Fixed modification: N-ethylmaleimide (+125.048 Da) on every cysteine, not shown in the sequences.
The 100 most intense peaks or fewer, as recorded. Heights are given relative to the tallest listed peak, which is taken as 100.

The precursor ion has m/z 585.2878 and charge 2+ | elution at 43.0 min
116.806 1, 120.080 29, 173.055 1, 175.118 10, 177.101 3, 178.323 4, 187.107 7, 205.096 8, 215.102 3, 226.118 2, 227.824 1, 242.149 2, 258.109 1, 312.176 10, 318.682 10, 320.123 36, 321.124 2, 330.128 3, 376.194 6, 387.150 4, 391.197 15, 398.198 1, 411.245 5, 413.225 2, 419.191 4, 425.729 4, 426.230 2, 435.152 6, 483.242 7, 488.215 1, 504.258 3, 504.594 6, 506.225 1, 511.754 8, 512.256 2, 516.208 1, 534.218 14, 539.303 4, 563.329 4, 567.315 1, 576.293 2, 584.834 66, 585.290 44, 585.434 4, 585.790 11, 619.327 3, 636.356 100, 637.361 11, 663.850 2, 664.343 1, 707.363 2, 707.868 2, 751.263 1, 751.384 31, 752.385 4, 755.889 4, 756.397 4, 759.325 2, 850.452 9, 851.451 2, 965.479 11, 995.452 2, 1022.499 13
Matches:
  FGDVDPQVHR (confident)
PTMs: none | Chemical formula: C51H76N16O16 | Matched intensity: 78% | Bonds covered: 9 of 9 | Precursor neutral mass: 1168.561 Da | Cleavage: one end was not made by the enzyme | Stretches of unproven order: none
Ions assigned: 636.36 y5 | 585.29 prec++ | 320.12 b3 | 751.38 y6 | 120.08 imm F | 391.20 a4 | 534.22 b5 | 1022.50 y9 | 585.79 prec++ iso1 | 637.36 y5 iso1 | 965.48 y8 | 312.18 y2 | 318.68 y5++ | 175.12 y1 | 850.45 y7 | 205.10 b2 | 511.75 y9++ | 187.11 int DV-CO | 483.24 y8++ | 376.19 y6++ | 411.25 y3 | 387.15 int GDVD | 419.19 b4 | 425.73 y7++ | 752.39 y6 iso1 | 539.30 y4 | 215.10 int DV | 619.33 y5-NH3 | 177.10 a2 | 330.13 int DVD | 995.45 b9 | 512.26 y9++ iso1 | 226.12 int PQ | 759.33 b7 | 321.12 b3 iso1 | 426.23 y7++ iso1 | 851.45 y7 iso1 | 506.23 a5 | 516.21 b5-H2O | 173.06 int GD

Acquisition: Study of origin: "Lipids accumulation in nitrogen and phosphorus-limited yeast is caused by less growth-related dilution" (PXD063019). Organisms in this study: Yarrowia lipolytica and Rhodotorula toruloides. Conditions of this sample: strain: IFO0880; material: cells; method: label-free data-dependent acquisition, Orbitrap Fusion Lumos. Proteins were subjected to digestion with trypsin. Method used for fragmentation: HCD.